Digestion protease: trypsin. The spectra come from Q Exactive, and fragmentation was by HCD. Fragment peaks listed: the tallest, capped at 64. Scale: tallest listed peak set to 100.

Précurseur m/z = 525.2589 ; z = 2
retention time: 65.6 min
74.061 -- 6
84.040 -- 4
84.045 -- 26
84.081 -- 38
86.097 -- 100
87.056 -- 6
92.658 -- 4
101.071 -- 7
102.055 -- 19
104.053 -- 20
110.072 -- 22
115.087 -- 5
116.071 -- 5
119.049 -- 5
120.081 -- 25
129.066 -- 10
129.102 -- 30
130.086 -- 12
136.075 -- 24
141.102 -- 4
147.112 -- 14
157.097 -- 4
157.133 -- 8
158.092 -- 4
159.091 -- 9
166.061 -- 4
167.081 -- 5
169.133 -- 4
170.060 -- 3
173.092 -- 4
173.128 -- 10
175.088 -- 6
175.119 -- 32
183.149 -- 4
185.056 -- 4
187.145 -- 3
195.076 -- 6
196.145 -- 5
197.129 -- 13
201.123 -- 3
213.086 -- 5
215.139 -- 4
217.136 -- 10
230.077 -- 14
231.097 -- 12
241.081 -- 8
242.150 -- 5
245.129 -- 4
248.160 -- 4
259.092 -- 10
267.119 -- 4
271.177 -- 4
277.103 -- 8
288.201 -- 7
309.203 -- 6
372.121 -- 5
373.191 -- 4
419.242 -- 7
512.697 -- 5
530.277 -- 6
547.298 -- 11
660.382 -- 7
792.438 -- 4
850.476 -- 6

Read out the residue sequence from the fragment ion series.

The neutral mass of the precursor (m/z 525.2589, 2+) is 1048.503 Da.

The y series goes from the C-terminus, and its starting value is water plus a proton (19.018):
y1 175.119: +156.101 = R
y2 288.201: +113.082 = L/I
y3 419.242: +131.041 = M
y4 547.298: +128.056 = Q
y5 660.382: +113.084 = L/I
From the last y ion to the intact peptide (MH+): 389.13 = a gap, not read here

So far the sequence reads (389.13 Da)LQMLR, with masses in place of the unread parts. Mass does not tell L from I, so L stands for either.

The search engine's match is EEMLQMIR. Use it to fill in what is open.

The gap of 389.13 is EEM, calculated 389.126.
Peptide mass: 1048.505 Da (calculated).

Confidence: 99%
Fragment annotation: {"84.045": "immonium E-H2O", "86.097": "immonium L/I", "101.071": "immonium Q", "102.055": "a1", "104.053": "immonium M", "158.092": "y1-NH3", "175.119": "y1", "231.097": "a2", "241.081": "b2-H2O", "259.092": "b2", "271.177": "y2-NH3", "288.201": "y2", "372.121": "b3-H2O", "373.191": "internal MLQ", "419.242": "y3", "530.277": "y4-NH3", "547.298": "y4", "660.382": "y5"}